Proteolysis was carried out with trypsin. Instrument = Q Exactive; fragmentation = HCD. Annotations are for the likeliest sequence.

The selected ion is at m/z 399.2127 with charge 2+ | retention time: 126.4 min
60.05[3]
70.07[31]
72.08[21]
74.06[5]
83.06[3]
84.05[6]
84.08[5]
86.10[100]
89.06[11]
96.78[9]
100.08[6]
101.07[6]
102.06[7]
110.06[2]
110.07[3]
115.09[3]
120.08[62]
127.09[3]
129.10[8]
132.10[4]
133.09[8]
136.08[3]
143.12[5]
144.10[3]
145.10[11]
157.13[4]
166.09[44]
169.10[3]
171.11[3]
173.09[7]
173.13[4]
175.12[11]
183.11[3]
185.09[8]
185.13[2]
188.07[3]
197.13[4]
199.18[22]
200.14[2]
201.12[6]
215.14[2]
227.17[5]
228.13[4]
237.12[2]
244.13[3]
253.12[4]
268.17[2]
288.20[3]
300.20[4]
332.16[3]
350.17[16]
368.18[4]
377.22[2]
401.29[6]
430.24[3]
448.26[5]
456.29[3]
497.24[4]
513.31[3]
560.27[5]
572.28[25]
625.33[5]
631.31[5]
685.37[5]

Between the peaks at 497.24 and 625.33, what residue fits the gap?
Gap of 128.09 observed, consistent with residue mass 128.09 for lysine (K).

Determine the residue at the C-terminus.
F = phenylalanine.

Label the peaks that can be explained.
166.09 (y1); 253.12 (y2); 350.17 (y3); 497.24 (y4); 625.33 (y5); 173.09 (b2); 448.26 (b4); 332.16 (y3-H2O); 430.24 (b4-H2O); 145.10 (a2); 377.22 (int TKF); 60.05 (immonium S); 70.07 (immonium P); 74.06 (immonium T); 84.08 (immonium K-NH3); 120.08 (immonium F)

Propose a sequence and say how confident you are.
ATKFPSF
Confidence in the match: 0.98
Close rivals: none

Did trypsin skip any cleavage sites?
Missed cleavages: 1; C-terminal to K3.